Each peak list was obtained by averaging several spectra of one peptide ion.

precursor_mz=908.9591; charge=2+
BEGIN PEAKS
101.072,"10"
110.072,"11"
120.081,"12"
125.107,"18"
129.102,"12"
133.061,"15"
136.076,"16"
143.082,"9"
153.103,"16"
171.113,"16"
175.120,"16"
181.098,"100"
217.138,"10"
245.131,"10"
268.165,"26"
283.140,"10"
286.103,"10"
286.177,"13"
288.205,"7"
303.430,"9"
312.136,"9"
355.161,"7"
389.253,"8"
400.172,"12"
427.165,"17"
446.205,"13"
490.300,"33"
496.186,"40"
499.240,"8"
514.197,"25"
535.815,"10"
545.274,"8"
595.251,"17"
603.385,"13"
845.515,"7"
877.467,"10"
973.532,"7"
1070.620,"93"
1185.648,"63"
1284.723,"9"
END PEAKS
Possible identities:
  (carb)-VGMDSVDPQELITTLR 0.99
Calculated monoisotopic mass: 1815.9037 Da | Intensity explained: 38%
Peak identities:
175.12 y1
288.21 y2
389.25 y3
490.30 y4
603.39 y5
845.52 y7
1070.62 y9
535.82 y9^2
1185.65 y10
1284.72 y11
143.08 b1
355.16 int PQE
101.07 imm Q

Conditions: The biological source of the sample is Escherichia coli. The method of fragmentation was HCD.